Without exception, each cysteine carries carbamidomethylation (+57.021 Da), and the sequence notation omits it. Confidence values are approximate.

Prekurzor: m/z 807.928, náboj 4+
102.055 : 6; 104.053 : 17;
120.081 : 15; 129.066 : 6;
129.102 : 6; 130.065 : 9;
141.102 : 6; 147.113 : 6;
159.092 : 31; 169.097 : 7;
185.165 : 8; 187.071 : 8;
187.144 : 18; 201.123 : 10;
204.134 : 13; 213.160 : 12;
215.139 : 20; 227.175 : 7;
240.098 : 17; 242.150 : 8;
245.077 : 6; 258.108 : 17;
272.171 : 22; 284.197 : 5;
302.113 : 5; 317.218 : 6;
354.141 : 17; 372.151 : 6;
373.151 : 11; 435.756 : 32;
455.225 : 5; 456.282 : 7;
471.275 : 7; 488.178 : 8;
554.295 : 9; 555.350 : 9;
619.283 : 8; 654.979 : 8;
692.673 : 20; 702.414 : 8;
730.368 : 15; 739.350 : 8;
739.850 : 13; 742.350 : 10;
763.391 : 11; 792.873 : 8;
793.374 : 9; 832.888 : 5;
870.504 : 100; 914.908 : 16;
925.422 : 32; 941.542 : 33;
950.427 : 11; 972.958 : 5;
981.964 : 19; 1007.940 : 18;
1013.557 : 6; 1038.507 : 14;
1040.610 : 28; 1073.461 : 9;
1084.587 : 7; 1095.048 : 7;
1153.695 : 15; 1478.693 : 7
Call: EQNPSVISHIDAADWADLIIVAPATANVIGK, highly likely
PTMs: none; Chemical formula: C144H230N38O46; Theoretical neutral mass: 3227.6826 Da; Explained intensity: 64%; Source protein: Coenzyme A biosynthesis bifunctional protein CoaBC (coaBC, O35033); Position in protein: 66-96; Order not shown by the fragments: E1-Q2, P4-D14, W15-D17, P23-A24, T25-V28
Peak labels:
* 147.113 = y1
* 204.134 = y2
* 317.218 = y3
* 702.414 = y7
* 870.504 = y9
* 435.756 = y9++
* 941.542 = y10
* 471.275 = y10++
* 1040.610 = y11
* 1153.695 = y12
* 258.108 = b2
* 372.151 = b3
* 739.350 = b14++
* 925.422 = b17++
* 981.964 = b18++
* 1038.507 = b19++
* 1095.048 = b20++
* 129.102 = y1-H2O
* 240.098 = b2-H2O
* 354.141 = b3-H2O
* 972.958 = b18-H2O++
* 102.055 = a1
* 141.102 = internal-AP-CO
* 169.097 = internal-AP
* 185.165 = internal-VI-CO
* 187.071 = internal-DA
* 201.123 = internal-IS
* 213.160 = internal-VI
* 227.175 = internal-LI
* 284.197 = internal-IVA
* 302.113 = internal-DW
* 373.151 = internal-ADW
* 455.225 = internal-PATAN
* 488.178 = internal-DWAD
* 554.295 = internal-PATANV
* 159.092 = imm(W)
* 739.850 = b14++ 13C

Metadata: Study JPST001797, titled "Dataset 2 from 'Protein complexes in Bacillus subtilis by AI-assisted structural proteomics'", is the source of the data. Taxon: Bacillus subtilis subsp. subtilis str. 168. Conditions of this sample: strain: 168; material: cell debris (insoluble fraction); treatment: in-cell crosslinking with DSSO; fraction: SCX 1, SEC 6. Digestion protease: trypsin. The data come from Q Exactive HF.